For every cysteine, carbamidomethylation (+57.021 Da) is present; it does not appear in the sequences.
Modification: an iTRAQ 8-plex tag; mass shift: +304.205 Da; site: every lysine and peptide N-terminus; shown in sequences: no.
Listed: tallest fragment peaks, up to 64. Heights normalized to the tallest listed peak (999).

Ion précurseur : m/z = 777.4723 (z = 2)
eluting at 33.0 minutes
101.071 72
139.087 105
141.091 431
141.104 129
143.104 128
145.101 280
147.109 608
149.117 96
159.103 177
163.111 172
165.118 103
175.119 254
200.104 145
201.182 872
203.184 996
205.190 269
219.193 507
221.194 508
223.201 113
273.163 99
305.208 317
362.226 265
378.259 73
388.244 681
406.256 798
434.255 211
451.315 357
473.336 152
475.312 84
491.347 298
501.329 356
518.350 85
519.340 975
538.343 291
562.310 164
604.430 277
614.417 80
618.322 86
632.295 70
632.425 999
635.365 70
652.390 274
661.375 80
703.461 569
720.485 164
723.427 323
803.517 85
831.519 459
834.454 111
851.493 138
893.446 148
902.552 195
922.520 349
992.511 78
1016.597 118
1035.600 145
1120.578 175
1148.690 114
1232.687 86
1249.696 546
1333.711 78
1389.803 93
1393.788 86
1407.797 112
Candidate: TLLAQANSK
Confidence: secure
Alternatives: none
Theoretical neutral mass: 1552.9398 Da
Bond coverage: 8 of 8
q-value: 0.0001
Identified fragments: [(451.32, "y1"), (538.34, "y2"), (652.39, "y3"), (723.43, "y4"), (851.49, "y5"), (922.52, "y6"), (1035.60, "y7"), (1148.69, "y8"), (406.26, "b1"), (519.34, "b2"), (632.43, "b3"), (703.46, "b4"), (831.52, "b5"), (902.55, "b6"), (1016.60, "b7"), (635.37, "y3-NH3"), (834.45, "y5-NH3"), (501.33, "b2-H2O"), (614.42, "b3-H2O"), (378.26, "a1"), (491.35, "a2"), (604.43, "a3"), (101.07, "Imm-Q"), (305.21, "intact tag")]

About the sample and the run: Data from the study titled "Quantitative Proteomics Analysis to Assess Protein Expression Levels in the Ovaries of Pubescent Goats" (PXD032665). Species: Capra hircus. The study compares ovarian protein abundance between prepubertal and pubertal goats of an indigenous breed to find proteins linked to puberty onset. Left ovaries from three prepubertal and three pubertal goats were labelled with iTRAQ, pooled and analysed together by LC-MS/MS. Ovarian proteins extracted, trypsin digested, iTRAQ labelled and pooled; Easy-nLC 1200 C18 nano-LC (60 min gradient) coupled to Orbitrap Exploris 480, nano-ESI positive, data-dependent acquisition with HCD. Experimental condition: strain: Anhui white goat; material: ovary; itraq mix: prepubertal and pubertal ovaries. Digest: trypsin.